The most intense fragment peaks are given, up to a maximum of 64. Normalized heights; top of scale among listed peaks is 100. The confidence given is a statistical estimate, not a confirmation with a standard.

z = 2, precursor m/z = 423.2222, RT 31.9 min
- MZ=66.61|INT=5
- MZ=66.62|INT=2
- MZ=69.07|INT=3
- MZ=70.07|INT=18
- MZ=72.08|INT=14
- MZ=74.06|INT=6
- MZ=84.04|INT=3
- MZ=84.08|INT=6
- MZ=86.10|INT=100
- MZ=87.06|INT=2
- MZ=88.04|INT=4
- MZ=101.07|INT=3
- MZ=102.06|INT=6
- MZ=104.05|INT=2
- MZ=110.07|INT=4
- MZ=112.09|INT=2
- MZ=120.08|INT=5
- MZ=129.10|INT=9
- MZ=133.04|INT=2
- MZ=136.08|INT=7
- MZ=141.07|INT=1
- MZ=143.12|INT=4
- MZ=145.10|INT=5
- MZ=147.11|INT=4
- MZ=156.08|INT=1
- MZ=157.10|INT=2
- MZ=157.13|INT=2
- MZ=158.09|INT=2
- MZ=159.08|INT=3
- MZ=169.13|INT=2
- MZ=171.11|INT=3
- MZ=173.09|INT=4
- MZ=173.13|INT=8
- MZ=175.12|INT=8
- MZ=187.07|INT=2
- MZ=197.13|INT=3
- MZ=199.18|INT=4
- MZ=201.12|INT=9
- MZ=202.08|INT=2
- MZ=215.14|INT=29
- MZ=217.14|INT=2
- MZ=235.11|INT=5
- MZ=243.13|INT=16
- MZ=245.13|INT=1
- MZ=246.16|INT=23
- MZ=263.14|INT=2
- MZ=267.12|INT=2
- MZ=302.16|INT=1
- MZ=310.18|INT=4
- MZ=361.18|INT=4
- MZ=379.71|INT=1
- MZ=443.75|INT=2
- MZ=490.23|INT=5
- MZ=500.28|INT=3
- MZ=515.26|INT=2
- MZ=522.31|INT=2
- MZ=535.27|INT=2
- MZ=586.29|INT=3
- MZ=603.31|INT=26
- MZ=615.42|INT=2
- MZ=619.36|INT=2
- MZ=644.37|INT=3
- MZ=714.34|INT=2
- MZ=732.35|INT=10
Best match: IELEDAR
Probability: 99%
Calculated monoisotopic mass: 844.4290 Da; Mass error: +0.9 ppm; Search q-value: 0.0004; Species: Giardia intestinalis; Measured neutral mass: 844.430 Da
Peaks accounted for: 86.10 (imm. L/I); 215.14 (a2); 603.31 (y5); 246.16 (y2); 243.13 (b2); 732.35 (y6); 175.12 (y1); 102.06 (imm. E); 490.23 (y4); 361.18 (y3); 88.04 (imm. D); 159.08 (int. DA-CO); 84.04 (imm. E-H2O); 158.09 (y1-NH3); 714.34 (y6-H2O); 187.07 (int. DA); 112.09 (imm. R-NH3); 302.16 (y5++)

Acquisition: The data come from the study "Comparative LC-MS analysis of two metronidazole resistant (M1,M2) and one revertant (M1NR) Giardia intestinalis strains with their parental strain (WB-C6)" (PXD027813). Species of origin: Giardia lamblia ATCC 50803. Experimental condition: material: trophozoite cells; medium: TYI-S-33; strain: WB-C6; genotype: parental, metronidazole sensitive. Protease for the digest: trypsin. MS/MS on Q Exactive Plus, fragmentation by HCD.